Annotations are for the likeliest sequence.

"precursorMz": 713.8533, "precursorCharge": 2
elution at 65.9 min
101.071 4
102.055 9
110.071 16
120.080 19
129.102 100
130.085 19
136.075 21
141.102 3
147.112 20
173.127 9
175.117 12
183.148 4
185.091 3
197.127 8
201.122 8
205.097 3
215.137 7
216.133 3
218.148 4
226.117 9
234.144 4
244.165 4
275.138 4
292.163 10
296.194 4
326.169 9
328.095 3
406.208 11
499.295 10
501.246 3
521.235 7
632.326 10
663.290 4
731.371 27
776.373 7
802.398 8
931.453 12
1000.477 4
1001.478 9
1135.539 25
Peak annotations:
147.112,y1
406.208,y3
521.235,y4
731.371,y6
802.398,y7
931.453,y8
1135.539,y10
632.326,y11++
292.163,b2
129.102,y1-H2O
130.085,y1-NH3
275.138,b2-NH3
205.097,GF internal
326.169,PID internal
102.055,imm. E
120.080,imm. F
136.075,imm. Y
Best match: YKGFEAPIDC(+57.02)VK
Estimated confidence: 99%
Competing matches: none
Modifications: carbamidomethylation on C10 | Elemental formula: C65H99N15O19S | Calculated monoisotopic mass: 1425.6962 Da | Precursor mass error: -2.9 ppm | Intensity explained: 69% | Protein match: Peroxisomal bifunctional enzyme (MEDL_8554, A0A8S3QAR5) | Location: 222-233 | Precursor neutral mass: 1425.692 Da | Residues whose order the peaks leave open: G3-F4, P7-I8, C10-V11

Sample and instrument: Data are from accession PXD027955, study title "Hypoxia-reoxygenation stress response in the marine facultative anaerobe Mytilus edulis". Sampled organism(s): Mytilus edulis. Proteolysis was carried out with trypsin. Data were collected on Q Exactive.